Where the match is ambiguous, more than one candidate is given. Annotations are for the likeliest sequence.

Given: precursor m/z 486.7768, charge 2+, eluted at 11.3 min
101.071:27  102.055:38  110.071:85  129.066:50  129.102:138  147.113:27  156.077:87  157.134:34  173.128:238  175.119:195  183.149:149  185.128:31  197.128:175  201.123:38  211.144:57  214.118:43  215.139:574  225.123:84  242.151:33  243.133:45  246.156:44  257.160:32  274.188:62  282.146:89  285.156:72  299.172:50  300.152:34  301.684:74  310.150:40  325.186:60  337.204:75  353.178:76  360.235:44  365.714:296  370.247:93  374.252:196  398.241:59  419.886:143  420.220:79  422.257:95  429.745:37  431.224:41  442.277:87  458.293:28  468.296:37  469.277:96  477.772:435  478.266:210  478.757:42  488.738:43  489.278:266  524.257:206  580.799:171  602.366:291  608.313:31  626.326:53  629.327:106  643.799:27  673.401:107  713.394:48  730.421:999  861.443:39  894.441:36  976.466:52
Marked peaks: 175.119 y1; 246.156 y2; 374.252 y3; 489.278 y4; 602.366 y5; 301.684 y5^2+; 673.401 y6; 337.204 y6^2+; 730.421 y7; 365.714 y7^2+; 422.257 y8^2+; 243.133 b2; 300.152 b3; 713.394 y7-NH3; 225.123 b2-H2O; 282.146 b3-H2O; 353.178 b4-H2O; 102.055 a1; 215.139 a2; 477.772 parent-H2O^2+; 478.266 parent-NH3^2+; 101.071 internal GA-CO; 129.066 internal GA; 157.134 internal AL-CO; 185.128 internal AL; 242.151 internal IGA
Potential peptides:
* EIGALDKAR	very high
Mods: none | Elemental formula: C41H73N13O14 | Calculated mass: 971.5400 Da | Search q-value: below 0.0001 | Protein's organism: Akkermansia muciniphila | Order taken from the database: none

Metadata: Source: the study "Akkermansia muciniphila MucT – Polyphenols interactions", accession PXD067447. Sample origin: Akkermansia muciniphila ATCC BAA-835. Recorded for this sample: strain: MucT (ATCC BAA-835); material: cells; medium: basal medium; treatment: vehicle control; time: 21 h. Cleavage enzyme: trypsin. Instrument: Orbitrap Exploris 480 (fragmentation by HCD).